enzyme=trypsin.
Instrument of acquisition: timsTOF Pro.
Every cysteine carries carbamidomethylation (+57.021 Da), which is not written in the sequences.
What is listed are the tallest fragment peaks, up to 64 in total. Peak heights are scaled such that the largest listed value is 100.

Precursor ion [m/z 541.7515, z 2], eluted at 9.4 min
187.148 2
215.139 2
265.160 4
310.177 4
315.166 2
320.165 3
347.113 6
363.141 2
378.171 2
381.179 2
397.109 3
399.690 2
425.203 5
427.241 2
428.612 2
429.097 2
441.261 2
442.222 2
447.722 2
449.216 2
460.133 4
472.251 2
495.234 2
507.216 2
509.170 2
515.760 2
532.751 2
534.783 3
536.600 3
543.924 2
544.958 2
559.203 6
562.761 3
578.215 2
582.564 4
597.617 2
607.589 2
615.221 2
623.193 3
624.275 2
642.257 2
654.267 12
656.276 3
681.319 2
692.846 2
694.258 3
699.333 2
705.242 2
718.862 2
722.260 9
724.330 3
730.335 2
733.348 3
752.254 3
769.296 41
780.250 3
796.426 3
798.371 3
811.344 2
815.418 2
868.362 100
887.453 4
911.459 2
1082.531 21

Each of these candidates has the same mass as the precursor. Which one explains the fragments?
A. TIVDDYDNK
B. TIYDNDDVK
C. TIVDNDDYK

TIVDNDDYK, labeled C. Series b and y, matched ions: 4 for A, 2 for B and 6 for C.

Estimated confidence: almost certain
Annotated peaks: 215.14 is b2; 310.18 is y2; 425.20 is y3; 460.13 is int DNDD; 532.75 is precursor-18^2; 654.27 is y5; 769.30 is y6; 868.36 is y7